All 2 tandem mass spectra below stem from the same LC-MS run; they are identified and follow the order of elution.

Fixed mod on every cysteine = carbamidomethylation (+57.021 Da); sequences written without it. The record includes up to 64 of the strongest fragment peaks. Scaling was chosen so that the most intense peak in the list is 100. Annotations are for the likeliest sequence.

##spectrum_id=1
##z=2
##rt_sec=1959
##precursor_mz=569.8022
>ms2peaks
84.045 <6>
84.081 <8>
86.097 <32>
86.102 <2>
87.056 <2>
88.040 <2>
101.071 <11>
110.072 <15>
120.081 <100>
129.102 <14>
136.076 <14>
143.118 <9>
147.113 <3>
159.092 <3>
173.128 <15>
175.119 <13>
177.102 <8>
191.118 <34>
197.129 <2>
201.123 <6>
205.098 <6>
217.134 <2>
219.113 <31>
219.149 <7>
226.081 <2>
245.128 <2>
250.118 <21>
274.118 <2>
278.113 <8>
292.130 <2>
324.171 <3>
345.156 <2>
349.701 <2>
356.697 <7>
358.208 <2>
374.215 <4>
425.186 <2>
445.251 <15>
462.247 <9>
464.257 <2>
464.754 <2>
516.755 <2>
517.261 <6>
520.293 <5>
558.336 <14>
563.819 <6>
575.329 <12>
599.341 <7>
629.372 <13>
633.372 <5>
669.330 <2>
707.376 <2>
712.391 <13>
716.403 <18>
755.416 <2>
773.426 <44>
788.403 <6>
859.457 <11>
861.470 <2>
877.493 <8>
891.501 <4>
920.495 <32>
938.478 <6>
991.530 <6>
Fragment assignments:
- y1, 175.119
- y3, 374.215
- y4, 445.251
- y5, 558.336
- y6, 629.372
- y7, 716.403
- y8, 773.426
- y9, 920.495
- y10, 991.530
- b2, 219.113
- y7-H2O++, 349.701
- y8-H2O, 755.416
- a2, 191.118
- internal FG-CO, 177.102
- internal FG, 205.098
- internal FGS-H2O, 274.118
- internal FGS, 292.130
- imm. Q-NH3, 84.045
- imm. L/I, 86.097
- imm. Q, 101.071
- imm. F, 120.081
What it could be:
- FAFGSALAQAR (0.99)

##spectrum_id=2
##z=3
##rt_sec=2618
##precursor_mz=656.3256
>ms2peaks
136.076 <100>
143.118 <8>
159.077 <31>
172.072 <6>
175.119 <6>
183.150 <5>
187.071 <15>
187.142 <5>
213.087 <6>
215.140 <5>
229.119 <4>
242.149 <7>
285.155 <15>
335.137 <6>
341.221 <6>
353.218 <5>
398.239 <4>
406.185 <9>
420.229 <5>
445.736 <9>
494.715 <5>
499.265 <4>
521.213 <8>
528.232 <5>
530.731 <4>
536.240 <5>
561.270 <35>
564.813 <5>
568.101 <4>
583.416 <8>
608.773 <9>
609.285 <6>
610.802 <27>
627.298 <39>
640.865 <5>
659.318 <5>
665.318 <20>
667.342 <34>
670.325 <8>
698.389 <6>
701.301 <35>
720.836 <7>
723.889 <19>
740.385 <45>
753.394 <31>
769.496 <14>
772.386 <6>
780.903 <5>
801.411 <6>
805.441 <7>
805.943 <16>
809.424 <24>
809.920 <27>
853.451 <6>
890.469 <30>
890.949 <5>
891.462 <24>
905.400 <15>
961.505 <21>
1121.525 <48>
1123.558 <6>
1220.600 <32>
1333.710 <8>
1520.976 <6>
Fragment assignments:
- y1, 175.119
- y6, 753.394
- y7, 890.469
- y7++, 445.736
- y8, 961.505
- y9, 1121.525
- y9++, 561.270
- y10, 1220.600
- y10++, 610.802
- y11++, 667.342
- y12++, 723.889
- y13++, 780.903
- y14++, 809.424
- y15++, 890.949
- b2, 187.071
- y13-NH3++, 772.386
- b12-H2O++, 627.298
- a2, 159.077
- internal GN, 172.072
- internal GNL, 285.155
- internal YGN, 335.137
- internal NLL, 341.221
- internal GNLL, 398.239
- imm. Y, 136.076
- y14++ M+1, 809.920
What it could be:
- DAYGNLLVCAHGFNFIR (0.99)

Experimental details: The sample is from Homo sapiens. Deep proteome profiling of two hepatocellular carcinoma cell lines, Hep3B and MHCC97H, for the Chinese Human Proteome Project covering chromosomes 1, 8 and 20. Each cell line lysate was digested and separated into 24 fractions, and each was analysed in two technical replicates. Fragmentation mode: HCD.